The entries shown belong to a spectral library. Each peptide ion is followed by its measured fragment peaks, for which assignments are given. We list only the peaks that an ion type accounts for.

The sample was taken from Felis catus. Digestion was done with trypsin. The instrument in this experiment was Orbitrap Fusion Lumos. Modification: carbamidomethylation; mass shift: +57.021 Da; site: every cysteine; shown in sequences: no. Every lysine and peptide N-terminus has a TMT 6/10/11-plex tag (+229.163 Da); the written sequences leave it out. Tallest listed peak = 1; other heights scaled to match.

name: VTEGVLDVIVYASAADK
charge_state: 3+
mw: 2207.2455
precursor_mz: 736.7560
mzs: [102.0550,136.0756,230.1702,376.2757,491.3005,562.3409,715.4196,720.4121,791.4438,943.5298,954.5172,1042.6024]
intensities: [0.119,0.258,0.626,1.000,0.235,0.326,0.404,0.414,0.266,0.974,0.327,0.572]
assignment: ["immonium E","immonium Y","whole tag","y1+","y2+","y3+","b5+","y5+","y6+","b7+","y7+","b8+"]
Certainty: 99%

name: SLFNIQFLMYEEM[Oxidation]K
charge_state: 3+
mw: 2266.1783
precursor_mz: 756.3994
mzs: [101.0707,120.0805,136.0753,230.1698,242.1493,265.1183,293.1131,376.2755,430.2863,459.3127,523.3108,577.3539,588.3550,652.3532,691.3971,717.3984,776.4860,781.3948,804.4807,880.4611,932.5395,944.4598,1011.4992,1012.5031,1075.4917,1076.5006,1079.6056,1192.6920,1193.6951]
intensities: [0.101,0.605,0.154,0.295,0.076,0.052,0.055,0.387,0.199,0.172,0.156,0.262,0.191,0.180,1.000,0.221,0.101,0.133,0.323,0.285,0.571,0.135,0.138,0.166,0.073,0.081,0.210,0.059,0.086]
assignment: ["immonium Q","immonium F","immonium Y","whole tag","internal-IQ","internal-YE-CO","internal-YE","y1+","b2+","y2-CH4SO+","y2+","b3+","y3-CH4SO+","y3+","b4+","y4-CH4SO+","a5+","y4+","b5+","y5-CH4SO+","b6+","y5+","y6-CH4SO+","y6-CH4SO+ M+1","y6+","y6+ M+1","b7+","b8+","b8+ M+1"]
Certainty: 99%

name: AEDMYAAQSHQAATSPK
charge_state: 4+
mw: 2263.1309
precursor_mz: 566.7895
mzs: [101.0707,110.0710,136.0754,230.1699,237.1677,376.2757,473.3284,545.2769,560.3615,661.4042,667.3053,676.3177,731.3350,732.4407,766.8525,802.3730,839.3789,843.8954,910.4189,981.4573,1109.5123,1196.5396]
intensities: [0.068,0.372,0.457,0.443,0.369,1.000,0.816,0.532,0.087,0.103,0.069,0.685,0.335,0.103,0.207,0.173,0.288,0.073,0.138,0.114,0.099,0.102]
assignment: ["immonium Q","immonium H","immonium Y","whole tag","y2++","y1+","y2+","b3+","y3+","y4+","b10++","b4+","b11++","y5+","b12++","b13++","b5+","b14-H2O++","b6+","b7+","b8+","b9+"]
Certainty: 99%

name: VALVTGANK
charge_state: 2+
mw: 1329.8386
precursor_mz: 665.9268
mzs: [230.1697,301.2436,329.2381,372.2802,376.2753,400.2754,485.3644,490.3184,513.3593,561.3548,612.4275,618.3774,656.9159,713.4753,719.4244,770.4961,818.4918,841.5339,931.5760,1002.6135]
intensities: [1.000,0.296,0.529,0.065,0.462,0.553,0.100,0.156,0.641,0.086,0.373,0.291,0.089,0.159,0.580,0.055,0.458,0.113,0.275,0.460]
assignment: ["whole tag","a1+","b1+","a2+","y1+","b2+","a3+","y2+","b3+","y3+","b4+","y4+","precursor-H2O++","b5+","y5+","b6+","y6+","b7+","y7+","y8+"]
Certainty: 99%

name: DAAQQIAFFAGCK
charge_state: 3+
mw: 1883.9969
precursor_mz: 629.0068
mzs: [101.0709,120.0806,133.0426,191.1174,219.1129,230.1700,276.1326,376.2758,416.2354,487.2714,536.3069,593.3279,615.3302,664.3643,715.3949,743.3887,811.4326,856.4716,927.5086,958.5005,1029.5374,1074.5828]
intensities: [0.133,0.548,0.054,0.049,0.078,0.421,0.056,0.446,0.124,0.342,0.216,0.833,0.375,0.546,0.053,1.000,0.329,0.174,0.423,0.182,0.131,0.097]
assignment: ["immonium Q","immonium F","immonium C(cam)","internal-AF-CO","internal-AF","whole tag","internal-FAG","y1+","b2+","b3+","y2+","y3+","b4+","y4+","a5+","b5+","y5+","b6+","b7+","y6+","y7+","b8+"]
Certainty: 99%

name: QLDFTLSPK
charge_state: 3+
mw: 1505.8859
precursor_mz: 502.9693
mzs: [120.0806,201.1237,229.1180,230.1701,237.1678,358.2292,376.2760,471.3130,473.3287,560.3599,586.3395,673.4484,733.4081,816.4445,834.4561,947.5447]
intensities: [0.273,0.094,0.066,0.461,0.391,0.141,0.945,0.166,1.000,0.249,0.585,0.108,0.288,0.342,0.388,0.092]
assignment: ["immonium F","internal-LS","internal-LD","whole tag","y2++","b1+","y1+","b2+","y2+","y3+","b3+","y4+","b4+","b5-H2O+","b5+","b6+"]
Certainty: 99%